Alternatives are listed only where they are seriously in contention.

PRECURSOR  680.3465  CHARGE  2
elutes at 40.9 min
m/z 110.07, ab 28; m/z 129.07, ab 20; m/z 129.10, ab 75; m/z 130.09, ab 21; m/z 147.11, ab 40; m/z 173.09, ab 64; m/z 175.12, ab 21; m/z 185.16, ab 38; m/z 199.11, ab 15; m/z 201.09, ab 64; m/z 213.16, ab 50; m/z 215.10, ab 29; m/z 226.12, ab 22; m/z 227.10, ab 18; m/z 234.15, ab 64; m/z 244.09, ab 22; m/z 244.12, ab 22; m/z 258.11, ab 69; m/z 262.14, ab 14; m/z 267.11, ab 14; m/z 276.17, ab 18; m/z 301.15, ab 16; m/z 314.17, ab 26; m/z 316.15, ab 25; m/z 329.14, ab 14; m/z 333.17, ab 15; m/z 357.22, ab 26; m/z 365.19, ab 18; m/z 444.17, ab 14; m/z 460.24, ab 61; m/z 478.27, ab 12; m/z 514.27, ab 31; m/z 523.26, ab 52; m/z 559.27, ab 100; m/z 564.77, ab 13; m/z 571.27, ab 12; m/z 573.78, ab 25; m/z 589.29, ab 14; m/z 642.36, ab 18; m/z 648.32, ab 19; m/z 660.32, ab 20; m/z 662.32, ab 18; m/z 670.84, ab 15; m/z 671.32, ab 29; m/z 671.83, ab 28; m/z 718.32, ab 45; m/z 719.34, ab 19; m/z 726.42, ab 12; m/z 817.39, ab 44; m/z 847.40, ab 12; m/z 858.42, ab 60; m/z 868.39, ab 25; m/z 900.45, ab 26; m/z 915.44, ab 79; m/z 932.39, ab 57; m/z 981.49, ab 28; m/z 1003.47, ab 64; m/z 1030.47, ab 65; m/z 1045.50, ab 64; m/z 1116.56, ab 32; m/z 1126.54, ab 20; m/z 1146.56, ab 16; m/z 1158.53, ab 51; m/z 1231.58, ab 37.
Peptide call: KDIWVEEPESK
P(correct): 0.99
Alternatives: none close
Formula: C61H94N14O21 | Precursor error: +4.9 ppm | Cleavages seen: 9 of 10 | Source protein: Amine oxidase [flavin-containing] A (Maoa, P21396) | Protein positions: 469-479
Annotation:
* 147.11 = y1
* 234.15 = y2
* 460.24 = y4
* 589.29 = y5
* 718.32 = y6
* 817.39 = y7
* 1003.47 = y8
* 1116.56 = y9
* 1231.58 = y10
* 357.22 = b3
* 642.36 = b5
* 900.45 = b7
* 1126.54 = b9
* 129.10 = y1-H2O
* 130.09 = y1-NH3
* 571.27 = y5-H2O
* 226.12 = b2-H2O
* 227.10 = b2-NH3
* 671.83 = precursor-NH3++

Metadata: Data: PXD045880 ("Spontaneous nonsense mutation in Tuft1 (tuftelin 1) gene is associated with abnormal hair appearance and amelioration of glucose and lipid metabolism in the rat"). The sample originates from Rattus norvegicus. Recorded for this sample: strain: BXH6 recombinant inbred; material: liver; genotype: Tuft1 nonsense mutant. Proteolysis was carried out with trypsin. MS2 spectra: HCD, acquired on Orbitrap Exploris 480.